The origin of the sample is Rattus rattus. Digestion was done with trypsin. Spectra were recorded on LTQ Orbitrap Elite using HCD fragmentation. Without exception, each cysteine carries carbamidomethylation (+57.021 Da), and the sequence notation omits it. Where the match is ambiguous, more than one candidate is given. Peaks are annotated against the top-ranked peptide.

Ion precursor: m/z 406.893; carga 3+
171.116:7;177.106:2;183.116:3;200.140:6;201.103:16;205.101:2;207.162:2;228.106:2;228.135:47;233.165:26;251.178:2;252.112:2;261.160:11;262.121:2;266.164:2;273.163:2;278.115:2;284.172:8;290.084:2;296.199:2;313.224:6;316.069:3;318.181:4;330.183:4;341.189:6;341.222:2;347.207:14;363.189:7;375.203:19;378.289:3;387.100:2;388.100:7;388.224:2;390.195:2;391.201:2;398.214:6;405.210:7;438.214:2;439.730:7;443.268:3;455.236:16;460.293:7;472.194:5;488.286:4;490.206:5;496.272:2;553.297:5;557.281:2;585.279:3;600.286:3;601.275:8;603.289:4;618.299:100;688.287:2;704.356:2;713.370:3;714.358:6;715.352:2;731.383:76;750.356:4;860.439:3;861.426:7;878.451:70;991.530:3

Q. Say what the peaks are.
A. 618.299 [y4], 731.383 [y5], 878.451 [y6], 228.135 [b2], 233.165 [internal LF-CO], 261.160 [internal LF], 601.275 [y4-NH3], 861.426 [y6-NH3], 460.293 [a4], 439.730 [y6++], 313.224 [a3], 200.140 [a2], 714.358 [y5-NH3], 488.286 [b4], 860.439 [y6-H2O], 991.530 [y7], 600.286 [y4-H2O], 713.370 [y5-H2O], 341.222 [b3], 496.272 [y7++]

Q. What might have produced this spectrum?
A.
1. QVLFLEWQR | 0.90

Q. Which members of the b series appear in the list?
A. b2, b3 and b4.